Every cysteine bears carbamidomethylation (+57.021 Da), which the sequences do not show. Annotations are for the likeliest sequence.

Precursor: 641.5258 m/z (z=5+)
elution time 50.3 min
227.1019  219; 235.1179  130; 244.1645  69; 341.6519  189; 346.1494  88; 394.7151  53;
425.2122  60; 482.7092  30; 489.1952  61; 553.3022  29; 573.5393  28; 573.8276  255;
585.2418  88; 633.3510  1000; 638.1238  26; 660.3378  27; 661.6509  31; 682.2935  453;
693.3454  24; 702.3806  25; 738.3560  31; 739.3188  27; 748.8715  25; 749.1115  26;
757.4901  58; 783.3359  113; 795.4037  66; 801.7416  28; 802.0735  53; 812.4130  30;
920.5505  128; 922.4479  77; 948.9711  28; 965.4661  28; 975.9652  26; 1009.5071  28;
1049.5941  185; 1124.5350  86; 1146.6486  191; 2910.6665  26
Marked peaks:
682.2935 y5
341.6519 y5++
783.3359 y6
585.2418 y4
1124.5350 y9
489.1952 internal PEFD
425.2122 y3
1009.5071 y8
Match: VLPEFDTPGHTLSWGKGQKDLLTPCYSR picked at isotope +1 - 0.55
Measured neutral mass: 3202.593 Da (M+1 peak)

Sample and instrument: The biological source of the sample is Homo sapiens. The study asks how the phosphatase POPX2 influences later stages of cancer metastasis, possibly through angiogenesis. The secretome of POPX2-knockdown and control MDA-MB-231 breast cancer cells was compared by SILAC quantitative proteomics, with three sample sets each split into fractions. Sample conditions: strain: MDA-MB-231; material: conditioned medium (secretome); method: SILAC, Q Exactive. Proteolysis: trypsin. Fragmentation technique: HCD.